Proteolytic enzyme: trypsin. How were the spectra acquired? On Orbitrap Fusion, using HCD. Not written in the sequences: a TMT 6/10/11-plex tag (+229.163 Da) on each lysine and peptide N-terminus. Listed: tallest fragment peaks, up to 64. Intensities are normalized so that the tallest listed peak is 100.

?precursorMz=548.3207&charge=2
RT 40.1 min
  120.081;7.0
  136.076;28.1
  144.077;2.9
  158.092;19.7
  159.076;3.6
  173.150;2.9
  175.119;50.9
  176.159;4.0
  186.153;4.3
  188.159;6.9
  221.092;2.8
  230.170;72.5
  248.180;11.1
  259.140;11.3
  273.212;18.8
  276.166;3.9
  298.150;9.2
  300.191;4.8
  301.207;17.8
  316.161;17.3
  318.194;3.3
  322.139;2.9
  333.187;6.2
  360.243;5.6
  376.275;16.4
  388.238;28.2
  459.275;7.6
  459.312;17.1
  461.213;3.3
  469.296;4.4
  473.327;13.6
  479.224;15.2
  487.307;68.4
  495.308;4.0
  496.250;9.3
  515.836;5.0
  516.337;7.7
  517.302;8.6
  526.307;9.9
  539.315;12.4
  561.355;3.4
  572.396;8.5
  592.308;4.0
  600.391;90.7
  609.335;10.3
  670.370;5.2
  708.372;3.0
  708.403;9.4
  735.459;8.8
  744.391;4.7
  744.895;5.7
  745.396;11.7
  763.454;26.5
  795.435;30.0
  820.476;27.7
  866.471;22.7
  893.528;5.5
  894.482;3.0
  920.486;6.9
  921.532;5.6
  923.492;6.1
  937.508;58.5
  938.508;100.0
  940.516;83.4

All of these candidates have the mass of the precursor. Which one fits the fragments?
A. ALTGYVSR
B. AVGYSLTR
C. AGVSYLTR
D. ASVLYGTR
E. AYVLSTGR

Choice D, ASVLYGTR. b and y ions with a match: 4 for A, 6 for B, 6 for C, 14 for D and 6 for E.

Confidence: 99%
Assignments:
immonium Y	136.076
y1-NH3	158.092
int. GT	159.076
y1	175.119
int. YG	221.092
intact tag	230.170
y2-NH3	259.140
a1	273.212
y2	276.166
int. SVL	300.191
b1	301.207
y3-NH3	316.161
int. YGT	322.139
y3	333.187
a2	360.243
b2	388.238
a3	459.312
b3-H2O	469.296
y4-NH3	479.224
b3	487.307
y4	496.250
p-H2O 2+	539.315
a4	572.396
y5-NH3	592.308
b4	600.391
y5	609.335
y6	708.403
a5	735.459
b5	763.454
y7	795.435
b6	820.476
a7	893.528
b7	921.532